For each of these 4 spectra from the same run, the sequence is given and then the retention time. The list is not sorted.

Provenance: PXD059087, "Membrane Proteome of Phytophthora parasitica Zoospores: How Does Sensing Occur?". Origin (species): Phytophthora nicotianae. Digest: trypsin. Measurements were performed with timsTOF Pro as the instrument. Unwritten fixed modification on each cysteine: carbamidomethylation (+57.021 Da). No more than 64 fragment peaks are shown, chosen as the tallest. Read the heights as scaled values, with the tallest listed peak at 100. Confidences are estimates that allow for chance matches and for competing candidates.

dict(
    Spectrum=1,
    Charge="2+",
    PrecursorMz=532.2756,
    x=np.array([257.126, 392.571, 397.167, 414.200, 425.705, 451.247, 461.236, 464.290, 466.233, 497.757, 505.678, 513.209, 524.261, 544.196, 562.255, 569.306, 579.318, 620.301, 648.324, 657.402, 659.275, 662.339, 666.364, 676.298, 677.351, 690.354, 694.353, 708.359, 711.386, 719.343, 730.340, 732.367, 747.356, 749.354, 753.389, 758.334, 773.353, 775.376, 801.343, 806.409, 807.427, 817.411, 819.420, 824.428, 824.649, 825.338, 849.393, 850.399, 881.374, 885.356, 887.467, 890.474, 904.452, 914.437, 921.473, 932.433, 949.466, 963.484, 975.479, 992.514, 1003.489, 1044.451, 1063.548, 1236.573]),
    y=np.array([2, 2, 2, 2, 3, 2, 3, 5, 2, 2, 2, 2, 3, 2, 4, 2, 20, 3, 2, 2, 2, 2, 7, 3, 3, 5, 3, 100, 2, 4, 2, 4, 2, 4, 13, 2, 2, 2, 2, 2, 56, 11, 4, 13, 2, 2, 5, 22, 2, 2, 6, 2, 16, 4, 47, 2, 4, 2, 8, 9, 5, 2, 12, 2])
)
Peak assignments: 464.290: y4, 579.318: y5, 708.359: y6, 807.427: y7, 921.473: y8, 461.236: y8^2+, 992.514: y9, 257.126: b3, 690.354: y6-18, 904.452: y8-17, 975.479: y9-17, 801.343: b8-17, 1063.548: precursor, 414.200: ANVE internal
Candidates, best first:
1. AANVEDAFVK 99%
tR = 18.4 min

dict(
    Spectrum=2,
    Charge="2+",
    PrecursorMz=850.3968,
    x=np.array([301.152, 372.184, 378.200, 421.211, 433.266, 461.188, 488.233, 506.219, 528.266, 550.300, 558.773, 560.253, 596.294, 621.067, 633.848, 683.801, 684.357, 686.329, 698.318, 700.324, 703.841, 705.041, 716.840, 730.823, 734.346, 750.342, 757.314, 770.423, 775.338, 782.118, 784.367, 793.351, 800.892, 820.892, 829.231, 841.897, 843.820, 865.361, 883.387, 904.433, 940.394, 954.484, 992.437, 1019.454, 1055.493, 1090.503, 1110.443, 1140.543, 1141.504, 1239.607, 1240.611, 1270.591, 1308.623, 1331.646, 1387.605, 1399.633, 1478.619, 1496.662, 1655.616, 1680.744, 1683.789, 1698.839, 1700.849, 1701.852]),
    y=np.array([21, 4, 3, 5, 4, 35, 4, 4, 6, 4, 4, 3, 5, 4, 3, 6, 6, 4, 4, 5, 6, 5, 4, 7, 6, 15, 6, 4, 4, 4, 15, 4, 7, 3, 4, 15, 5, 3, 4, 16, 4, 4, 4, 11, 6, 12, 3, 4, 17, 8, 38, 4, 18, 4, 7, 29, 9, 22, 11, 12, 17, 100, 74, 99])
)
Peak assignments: 301.152: y3, 461.188: y4, 560.253: y5, 883.387: y8, 1387.605: y12, 954.484: b8, 1140.543: b10, 1239.607: b11, 1399.633: b12, 700.324: b12^2+, 784.367: b14^2+, 865.361: y8-18, 841.897: precursor-17^2+
Candidates, best first:
1. ALQFVEEHGEVCPAN 99%
tR = 24.0 min

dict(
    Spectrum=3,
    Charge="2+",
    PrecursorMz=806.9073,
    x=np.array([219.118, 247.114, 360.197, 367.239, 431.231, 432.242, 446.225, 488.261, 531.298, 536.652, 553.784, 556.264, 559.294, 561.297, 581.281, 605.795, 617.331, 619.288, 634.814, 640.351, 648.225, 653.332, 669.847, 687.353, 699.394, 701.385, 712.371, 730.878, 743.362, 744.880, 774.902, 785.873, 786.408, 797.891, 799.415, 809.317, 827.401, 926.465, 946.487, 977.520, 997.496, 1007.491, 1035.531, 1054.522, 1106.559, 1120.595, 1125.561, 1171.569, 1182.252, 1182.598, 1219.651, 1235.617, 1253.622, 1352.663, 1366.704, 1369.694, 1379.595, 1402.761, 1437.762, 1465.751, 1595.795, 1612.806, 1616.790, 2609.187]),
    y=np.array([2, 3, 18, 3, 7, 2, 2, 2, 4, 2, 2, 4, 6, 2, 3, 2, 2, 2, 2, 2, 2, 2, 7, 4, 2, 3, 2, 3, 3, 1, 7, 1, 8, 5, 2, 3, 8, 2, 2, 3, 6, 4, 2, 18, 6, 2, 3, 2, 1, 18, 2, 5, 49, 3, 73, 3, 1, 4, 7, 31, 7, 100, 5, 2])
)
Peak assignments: 712.371: y6, 827.401: y7, 926.465: y8, 997.496: y9, 1054.522: y10, 1125.561: y11, 1182.598: y12, 1253.622: y13, 247.114: b2, 360.197: b3, 431.231: b4, 488.261: b5, 559.294: b6, 687.353: b8, 786.408: b9, 1366.704: b14, 1465.751: b15, 1235.617: y13-18, 367.239: b4-64, 219.118: a2, 531.298: a6, 1437.762: a15, 797.891: precursor-18^2+, 1612.806: precursor
Candidates, best first:
1. M(ox)VIAGAGAVDHSQLVE 99%
tR = 23.1 min

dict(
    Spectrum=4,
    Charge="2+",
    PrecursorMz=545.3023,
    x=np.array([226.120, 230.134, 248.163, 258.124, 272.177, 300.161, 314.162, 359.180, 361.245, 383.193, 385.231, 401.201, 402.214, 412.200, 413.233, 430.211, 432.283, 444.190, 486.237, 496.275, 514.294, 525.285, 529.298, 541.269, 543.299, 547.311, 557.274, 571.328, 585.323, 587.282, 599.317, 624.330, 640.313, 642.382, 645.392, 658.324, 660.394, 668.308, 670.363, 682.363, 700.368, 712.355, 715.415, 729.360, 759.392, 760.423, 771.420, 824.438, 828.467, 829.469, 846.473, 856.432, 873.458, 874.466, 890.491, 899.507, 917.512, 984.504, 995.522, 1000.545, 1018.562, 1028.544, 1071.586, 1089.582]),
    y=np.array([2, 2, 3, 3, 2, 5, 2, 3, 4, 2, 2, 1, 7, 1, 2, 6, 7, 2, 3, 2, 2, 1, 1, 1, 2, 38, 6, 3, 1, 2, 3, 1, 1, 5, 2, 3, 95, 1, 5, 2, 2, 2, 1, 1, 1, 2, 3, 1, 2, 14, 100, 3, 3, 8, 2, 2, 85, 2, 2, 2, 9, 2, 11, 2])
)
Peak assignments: 248.163: y2, 361.245: y3, 432.283: y4, 547.311: y5, 660.394: y6, 846.473: y7, 917.512: y8, 1018.562: y9, 430.211: b4, 543.299: b5, 658.324: b6, 729.360: b7, 529.298: y5-18, 642.382: y6-18, 828.467: y7-18, 899.507: y8-18, 1000.545: y9-18, 226.120: b3-18, 412.200: b4-18, 525.285: b5-18, 640.313: b6-18, 824.438: b8-18, 402.214: a4, 258.124: AW internal, 486.237: AWID internal
Candidates, best first:
1. ATAWIDALTK 99%
tR = 30.8 min